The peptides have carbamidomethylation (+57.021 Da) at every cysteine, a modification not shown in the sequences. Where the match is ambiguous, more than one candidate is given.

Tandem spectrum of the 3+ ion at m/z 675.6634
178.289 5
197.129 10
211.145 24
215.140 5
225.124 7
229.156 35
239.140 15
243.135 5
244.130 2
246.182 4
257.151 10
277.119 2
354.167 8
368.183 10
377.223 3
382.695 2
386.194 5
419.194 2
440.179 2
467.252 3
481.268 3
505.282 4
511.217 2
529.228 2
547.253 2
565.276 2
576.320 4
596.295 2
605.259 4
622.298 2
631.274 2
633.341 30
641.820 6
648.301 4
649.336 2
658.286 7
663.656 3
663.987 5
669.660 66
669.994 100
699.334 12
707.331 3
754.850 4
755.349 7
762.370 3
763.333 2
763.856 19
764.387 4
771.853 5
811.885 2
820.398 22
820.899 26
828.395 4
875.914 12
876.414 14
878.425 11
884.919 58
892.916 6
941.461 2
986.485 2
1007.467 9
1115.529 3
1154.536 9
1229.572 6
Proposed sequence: E(+14.02)IELEDKFENMGAQMVK, good, 90%
Molecular formula: C87H141N21O30S2 | Intensity explained: 81% | Backbone bonds with an ion: 15 of 16 | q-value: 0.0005 | Protein: Chaperonin GroEL (groEL, P0A6F7) | Location: 59-75 | Organism: Escherichia coli | Observed mass: 2023.968 Da | Stretches of unproven order: V16-K17
Marked peaks:
| m/z | ion |
|---|---|
| 215.140 | int IE-CO |
| 225.124 | int IE-H2O |
| 229.156 | a2+ |
| 239.140 | b2-H2O+ |
| 243.135 | int IE |
| 244.130 | int DK |
| 246.182 | y2+ |
| 257.151 | b2+ |
| 277.119 | int FE |
| 368.183 | b3-H2O+ |
| 377.223 | y3+ |
| 382.695 | y7++ |
| 386.194 | b3+ |
| 481.268 | b4-H2O+ |
| 505.282 | y4+ |
| 565.276 | b9-H2O++ |
| 576.320 | y5+ |
| 622.298 | b10-H2O++ |
| 633.341 | y6+ |
| 641.820 | y11++ |
| 669.660 | prec-H2O+++ |
| 669.994 | prec-NH3+++ |
| 699.334 | y12++ |
| 754.850 | y13-H2O++ |
| 755.349 | y13-NH3++ |
| 763.856 | y13++ |
| 764.387 | y7+ |
| 811.885 | y14-NH3++ |
| 820.398 | y14++ |
| 820.899 | y14++ 13C |
| 875.914 | y15-H2O++ |
| 876.414 | y15-NH3++ |
| 878.425 | y8+ |
| 884.919 | y15++ |
| 941.461 | y16++ |
| 1007.467 | y9+ |
| 1154.536 | y10+ |

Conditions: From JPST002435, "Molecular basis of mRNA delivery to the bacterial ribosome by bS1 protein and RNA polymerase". The sample was prepared from Escherichia coli. Sample conditions: fraction: peptide SEC fraction 9. Cleaved with trypsin. Fragment spectra were generated by HCD and measured on Orbitrap Fusion Lumos.